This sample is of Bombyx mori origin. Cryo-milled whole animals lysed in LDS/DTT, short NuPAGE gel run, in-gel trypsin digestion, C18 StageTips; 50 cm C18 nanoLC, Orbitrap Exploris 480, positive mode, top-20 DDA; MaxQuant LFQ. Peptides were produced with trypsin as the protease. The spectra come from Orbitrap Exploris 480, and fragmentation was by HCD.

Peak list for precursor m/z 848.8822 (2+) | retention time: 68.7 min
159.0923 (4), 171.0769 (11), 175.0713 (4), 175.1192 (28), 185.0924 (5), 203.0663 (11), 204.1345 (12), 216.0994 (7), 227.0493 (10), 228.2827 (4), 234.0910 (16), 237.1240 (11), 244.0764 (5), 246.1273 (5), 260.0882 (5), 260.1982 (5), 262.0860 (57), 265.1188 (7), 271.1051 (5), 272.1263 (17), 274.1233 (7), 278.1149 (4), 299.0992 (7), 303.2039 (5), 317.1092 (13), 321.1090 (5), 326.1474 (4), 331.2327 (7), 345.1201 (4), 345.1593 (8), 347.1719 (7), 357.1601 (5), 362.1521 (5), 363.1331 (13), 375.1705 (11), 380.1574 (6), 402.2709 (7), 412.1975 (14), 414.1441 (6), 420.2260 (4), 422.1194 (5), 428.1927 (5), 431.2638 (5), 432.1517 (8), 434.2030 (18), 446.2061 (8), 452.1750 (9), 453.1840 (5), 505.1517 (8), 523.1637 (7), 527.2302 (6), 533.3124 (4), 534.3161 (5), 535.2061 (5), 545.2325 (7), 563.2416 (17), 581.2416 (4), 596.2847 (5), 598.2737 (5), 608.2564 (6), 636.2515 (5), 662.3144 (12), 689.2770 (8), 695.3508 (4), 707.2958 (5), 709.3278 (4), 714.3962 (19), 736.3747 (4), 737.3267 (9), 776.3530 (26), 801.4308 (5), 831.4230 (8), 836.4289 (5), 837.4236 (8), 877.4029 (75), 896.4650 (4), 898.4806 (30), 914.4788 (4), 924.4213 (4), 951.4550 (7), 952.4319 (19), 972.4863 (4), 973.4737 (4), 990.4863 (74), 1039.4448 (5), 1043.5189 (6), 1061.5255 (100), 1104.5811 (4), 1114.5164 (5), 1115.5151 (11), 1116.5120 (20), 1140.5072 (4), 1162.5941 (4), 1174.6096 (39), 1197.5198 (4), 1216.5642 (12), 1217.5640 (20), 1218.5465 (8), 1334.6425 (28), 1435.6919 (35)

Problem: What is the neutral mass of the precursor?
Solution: 1695.750 Da, obtained as 2 × (m/z − 1.00728).

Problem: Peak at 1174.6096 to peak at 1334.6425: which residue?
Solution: The step is 160.0329; cysteine (C) with carbamidomethylation has residue mass 160.0306 and matches it.

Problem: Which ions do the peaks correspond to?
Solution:
175.1192  y1 +R
347.1719  y3 +GD
434.2030  y4 +S
563.2416  y5 +E
662.3144  y6 +V
776.3530  y7 +N
877.4029  y8 +T
990.4863  y9 +L
1061.5255  y10 +A
1174.6096  y11 +L
1334.6425  y12 +C(cam)
1435.6919  y13 +T
262.0860  b2 +TC(cam)
363.1331  b3 +T
523.1637  b4 +C(cam)
636.2515  b5 +L
707.2958  b6 +A
545.2325  y5-H2O
972.4863  y9-H2O
973.4737  y9-NH3
1043.5189  y10-H2O
244.0764  b2-H2O
345.1201  b3-H2O
505.1517  b4-H2O
689.2770  b6-H2O
1116.5120  b10-H2O
234.0910  a2
608.2564  a5
216.0994  int. TN
246.1273  int. C(cam)L-CO
260.0882  int. SGD
274.1233  int. C(cam)L
345.1593  int. C(cam)LA
357.1601  int. TC(cam)L-H2O
375.1705  int. TC(cam)L
422.1194  int. C(cam)TC(cam)
446.2061  int. TC(cam)LA
535.2061  int. C(cam)TC(cam)L

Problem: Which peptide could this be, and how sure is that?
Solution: TC(cam)TC(cam)LALTNVESGDR
Chance of being right: 99%
Lower-ranked matches: none

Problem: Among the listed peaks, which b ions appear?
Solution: b2, b3, b4, b5 and b6.

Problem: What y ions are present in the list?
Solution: y1, y3, y4, y5, y6, y7, y8, y9, y10, y11, y12 and y13.

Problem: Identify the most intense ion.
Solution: What appears at m/z 1061.5255 is y10, namely the last 10 residues (ALTNVESGDR), charge 1+.

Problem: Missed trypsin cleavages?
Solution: No missed sites.